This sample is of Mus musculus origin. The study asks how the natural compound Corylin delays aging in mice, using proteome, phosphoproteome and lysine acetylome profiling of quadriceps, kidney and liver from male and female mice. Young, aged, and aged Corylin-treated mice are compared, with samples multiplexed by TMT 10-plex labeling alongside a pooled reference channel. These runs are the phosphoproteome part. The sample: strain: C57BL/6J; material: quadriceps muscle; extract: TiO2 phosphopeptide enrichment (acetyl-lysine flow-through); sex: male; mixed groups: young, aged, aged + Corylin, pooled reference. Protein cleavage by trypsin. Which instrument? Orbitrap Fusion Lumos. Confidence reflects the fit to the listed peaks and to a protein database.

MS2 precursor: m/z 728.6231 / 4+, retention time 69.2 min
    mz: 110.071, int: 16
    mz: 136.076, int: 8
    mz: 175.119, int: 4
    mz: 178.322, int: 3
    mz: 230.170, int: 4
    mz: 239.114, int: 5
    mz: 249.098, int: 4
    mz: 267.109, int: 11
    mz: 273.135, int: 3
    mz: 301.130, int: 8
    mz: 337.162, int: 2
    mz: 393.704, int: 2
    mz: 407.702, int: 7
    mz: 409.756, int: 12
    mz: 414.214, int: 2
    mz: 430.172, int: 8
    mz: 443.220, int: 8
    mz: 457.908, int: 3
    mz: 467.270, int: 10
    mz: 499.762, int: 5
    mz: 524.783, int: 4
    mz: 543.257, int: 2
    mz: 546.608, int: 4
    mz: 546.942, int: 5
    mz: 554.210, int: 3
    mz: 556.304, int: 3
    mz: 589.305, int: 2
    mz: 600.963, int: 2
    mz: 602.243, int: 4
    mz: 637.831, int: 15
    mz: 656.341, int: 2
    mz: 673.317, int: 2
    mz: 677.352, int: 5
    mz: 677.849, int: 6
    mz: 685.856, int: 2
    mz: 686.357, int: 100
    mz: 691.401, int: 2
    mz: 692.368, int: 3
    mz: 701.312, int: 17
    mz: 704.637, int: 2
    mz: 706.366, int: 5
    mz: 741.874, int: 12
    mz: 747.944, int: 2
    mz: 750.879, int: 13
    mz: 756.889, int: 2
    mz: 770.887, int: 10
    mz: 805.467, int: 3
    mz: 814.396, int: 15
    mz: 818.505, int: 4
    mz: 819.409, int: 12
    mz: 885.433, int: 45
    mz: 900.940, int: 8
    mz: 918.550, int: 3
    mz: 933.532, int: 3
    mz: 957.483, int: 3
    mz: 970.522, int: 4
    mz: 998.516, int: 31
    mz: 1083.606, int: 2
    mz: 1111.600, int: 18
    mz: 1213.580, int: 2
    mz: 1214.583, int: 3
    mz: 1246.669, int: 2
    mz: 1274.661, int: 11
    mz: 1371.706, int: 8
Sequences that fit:
#1 [+229.1629]-Y[+79.9663]EVLALLYHEPPEDDK[+229.1629]ASQR: 0.99
Modified residues: a TMT 6/10/11-plex tag on the N-terminus, phosphorylation on Y1 and a TMT 6/10/11-plex tag on K16 | Molecular formula: C122[13C]8H202N29[15N]2O42P | Monoisotopic mass: 2910.4570 Da | Precursor error: +2.1 ppm | Explained intensity: 89% | Order not shown by the fragments: Y1-E2, K16-Q19
Peak labels:
ion	m/z
y1	175.119
y5	818.505
y5++	409.756
y6	933.532
y6++	467.270
y7++	524.783
y8++	589.305
y9++	637.831
y10	1371.706
y10++	686.357
y10+++	457.908
y11++	750.879
y12+++	546.608
y13++	900.940
y13+++	600.963
y14++	957.483
b2	602.243
b3	701.312
b4	814.396
b5	885.433
b6	998.516
b7	1111.600
b8	1274.661
b9++	706.366
b10++	770.887
b11++	819.409
y10-H2O++	677.352
y10-NH3++	677.849
y11-H2O++	741.874
a3	673.317
a6	970.522
a7	1083.606
a8	1246.669
internal HE-CO	239.114
internal HE-H2O	249.098
internal HE	267.109
internal YH-CO	273.135
internal YH	301.130
internal LYH	414.214
internal YHE	430.172
internal LYHE	543.257
internal PPEDD	554.210
immonium H	110.071
immonium Y	136.076
cleaved tag	230.170
y12+++ isotope	546.942